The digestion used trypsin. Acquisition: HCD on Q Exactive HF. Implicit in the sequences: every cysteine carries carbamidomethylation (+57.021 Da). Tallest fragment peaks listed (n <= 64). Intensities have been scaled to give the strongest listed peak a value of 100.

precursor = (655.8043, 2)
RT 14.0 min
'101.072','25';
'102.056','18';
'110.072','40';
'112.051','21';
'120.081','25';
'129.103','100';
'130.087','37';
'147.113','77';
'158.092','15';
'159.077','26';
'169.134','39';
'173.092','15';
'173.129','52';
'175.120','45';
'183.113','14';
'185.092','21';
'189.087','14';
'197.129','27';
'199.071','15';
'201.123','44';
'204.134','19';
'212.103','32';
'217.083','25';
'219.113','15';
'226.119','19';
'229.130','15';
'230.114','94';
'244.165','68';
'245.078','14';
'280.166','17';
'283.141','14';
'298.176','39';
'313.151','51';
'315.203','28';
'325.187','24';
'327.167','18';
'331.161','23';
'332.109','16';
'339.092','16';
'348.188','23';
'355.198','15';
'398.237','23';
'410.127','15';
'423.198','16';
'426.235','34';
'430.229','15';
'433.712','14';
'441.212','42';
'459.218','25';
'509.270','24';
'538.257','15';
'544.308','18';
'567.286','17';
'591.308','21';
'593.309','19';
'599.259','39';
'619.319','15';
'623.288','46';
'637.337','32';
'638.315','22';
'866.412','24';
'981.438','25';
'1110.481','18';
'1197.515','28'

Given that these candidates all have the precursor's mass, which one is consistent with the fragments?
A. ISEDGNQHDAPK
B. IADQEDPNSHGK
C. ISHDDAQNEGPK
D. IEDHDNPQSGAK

A fits best. Matched b and y ions: 12 for A, 4 for B, 7 for C and 3 for D.

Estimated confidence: 99%
Peaks accounted for:
147.113	y1
244.165	y2
315.203	y3
430.229	y4
567.286	y5
866.412	y8
433.712	y8²⁺
981.438	y9
1110.481	y10
1197.515	y11
599.259	y11²⁺
201.123	b2
129.103	y1-H2O
130.087	y1-NH3
298.176	y3-NH3
183.113	b2-H2O
173.129	a2
332.109	int. SED
101.072	imm Q
102.056	imm E
110.072	imm H